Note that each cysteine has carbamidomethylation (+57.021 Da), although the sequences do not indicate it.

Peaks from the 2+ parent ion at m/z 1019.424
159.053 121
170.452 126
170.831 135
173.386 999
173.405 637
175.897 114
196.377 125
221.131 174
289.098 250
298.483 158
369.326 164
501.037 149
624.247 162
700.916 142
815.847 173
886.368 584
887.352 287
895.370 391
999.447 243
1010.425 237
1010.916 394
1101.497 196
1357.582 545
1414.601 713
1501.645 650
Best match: TFCQSGPCTINNAHNTES 90%
Mods: only the fixed ones; Chemical formula: C81H124N26O32S2; Theoretical neutral mass: 2036.8316 Da; Intensity explained: 55%; Protein: Uncharacterized protein (FEAC_24950, A0A0D8FU75); Residues: 163-180; Residues whose order the peaks leave open: T1-F2, C3-Q4, P7-T9, N11-S18
Assignments:
mz,ion
886.368,y8
999.447,y9
1357.582,y12
1414.601,y13
1501.645,y14
895.370,y16++
624.247,b5
221.131,a2
1010.425,prec-H2O++
1010.916,prec-NH3++
289.098,internal CQ

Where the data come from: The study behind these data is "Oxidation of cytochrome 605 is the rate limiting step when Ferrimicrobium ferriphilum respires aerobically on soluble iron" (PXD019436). The sample was prepared from Ferrimicrobium acidiphilum DSM 19497. Conditions of this sample: run type: fraction series; strain: DSM 19497; material: cells; fraction: basic reverse phase fraction 06. enzyme=trypsin. Mass spectrometer Orbitrap Fusion, fragmentation HCD.